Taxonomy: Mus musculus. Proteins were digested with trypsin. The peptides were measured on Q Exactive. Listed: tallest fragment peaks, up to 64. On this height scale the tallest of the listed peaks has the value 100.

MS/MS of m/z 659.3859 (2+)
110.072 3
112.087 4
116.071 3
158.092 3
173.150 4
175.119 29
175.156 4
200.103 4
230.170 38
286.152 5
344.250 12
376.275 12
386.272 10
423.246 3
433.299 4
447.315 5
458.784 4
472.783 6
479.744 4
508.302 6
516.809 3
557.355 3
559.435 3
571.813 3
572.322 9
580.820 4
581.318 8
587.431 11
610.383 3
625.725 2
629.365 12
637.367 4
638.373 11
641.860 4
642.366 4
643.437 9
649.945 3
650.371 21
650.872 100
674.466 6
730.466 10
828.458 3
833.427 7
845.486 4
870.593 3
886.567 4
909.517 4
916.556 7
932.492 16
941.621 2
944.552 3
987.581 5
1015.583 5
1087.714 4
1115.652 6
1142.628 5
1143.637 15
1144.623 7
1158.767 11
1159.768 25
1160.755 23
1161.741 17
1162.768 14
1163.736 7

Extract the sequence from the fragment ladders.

Precursor record: m/z 659.3859 | charge 2+ | neutral mass 1316.757 Da.

From a start of water plus a proton (19.018), the y ions read from the C-terminal end:
y1 175.119: +156.101 = R
y ion 833.427: +658.308 = a gap, left open
y ion 932.492: +99.065 = V
Beyond the last y ion, up to the whole peptide (MH+): 385.27 = R with the terminal +229.16

b series from the N-terminal end, starting value H+ (1.007):
b1 386.272: +385.265 = R with the terminal +229.16
b ion 845.486: +459.214 = a gap, left open
b ion 944.552: +99.066 = V
b ion 1015.583: +71.031 = A
b ion 1143.637: +128.054 = Q
The gap from the last b ion to the whole peptide (MH+, less water) is 156.12, which corresponds to R

From b 845.486, y 833.427 and the neutral mass: 360.14 = a gap, left open

Result: [+229.1629]-RV[360.14]VAQR, incomplete where a mass is shown.

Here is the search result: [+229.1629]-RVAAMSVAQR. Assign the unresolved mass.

The gap of 360.14 is AAMS, calculated 360.147.
Total: 1316.755 Da calculated, 1316.757 Da from the precursor.

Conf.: 0.98
Interpreted peaks:
  650.872 precursor-NH3++
  230.170 whole tag
  175.119 y1
  650.371 precursor-H2O++
  932.492 y9
  1143.637 b9
  386.272 b1
  572.322 b9++
  833.427 y8
  916.556 a7
  1115.652 a9
  508.302 b8++
  472.783 b7++
  1015.583 b8
  286.152 y2-NH3
  845.486 b6
  200.103 internal AQ
  112.087 Imm-R-NH3
  610.383 b4-NH3
  423.246 b6++
  828.458 b6-NH3
  158.092 y1-NH3
  944.552 b7